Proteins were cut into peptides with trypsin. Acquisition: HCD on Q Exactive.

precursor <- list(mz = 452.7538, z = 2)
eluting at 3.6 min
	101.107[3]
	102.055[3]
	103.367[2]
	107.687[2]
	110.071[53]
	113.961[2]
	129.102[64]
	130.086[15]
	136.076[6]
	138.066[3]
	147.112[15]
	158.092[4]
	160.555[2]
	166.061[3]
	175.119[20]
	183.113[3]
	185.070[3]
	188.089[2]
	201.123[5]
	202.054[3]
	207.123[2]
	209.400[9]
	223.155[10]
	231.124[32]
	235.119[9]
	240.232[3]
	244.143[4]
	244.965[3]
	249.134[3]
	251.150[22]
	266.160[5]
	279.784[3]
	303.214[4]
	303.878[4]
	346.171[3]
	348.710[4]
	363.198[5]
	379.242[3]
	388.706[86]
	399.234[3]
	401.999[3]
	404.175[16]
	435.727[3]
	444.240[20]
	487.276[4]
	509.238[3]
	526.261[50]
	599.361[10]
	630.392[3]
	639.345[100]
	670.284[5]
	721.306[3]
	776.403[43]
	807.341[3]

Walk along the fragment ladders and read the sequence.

The precursor is at m/z 452.7538, its charge is 2+, and its neutral mass is 903.493 Da.

Reading the y ions from the C-terminus, with water plus a proton (19.018) as the start:
y1 175.119: +156.101 = R
y3 363.198: +188.079 = tentatively G + M, or S + T, order unknown
y4 526.261: +163.063 = Y
y5 639.345: +113.084 = L/I
y6 776.403: +137.058 = H
Intact peptide (MH+) less the final y ion: 128.10 = K

Take a proton (1.007) as the start and read the b series from the N-terminus:
b2 266.160: +265.153 = tentatively H + K, order unknown
b3 379.242: +113.082 = L/I

That gives KHLY[188.079]R; these steps do not settle the rest. Each L may be isoleucine.

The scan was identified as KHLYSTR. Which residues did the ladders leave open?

The gap of 188.079 is ST, calculated 188.080.
The peptide's calculated mass is 903.493 Da.

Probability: 99%
Peak assignments:
101.107	a1
110.071	H immonium
136.076	Y immonium
158.092	y1-17
175.119	y1
223.155	int HL-28
249.134	b2-17
251.150	int HL
266.160	b2
346.171	y3-17
363.198	y3
379.242	b3
388.706	y6^2
444.240	prec-17^2
509.238	y4-17
526.261	y4
639.345	y5
776.403	y6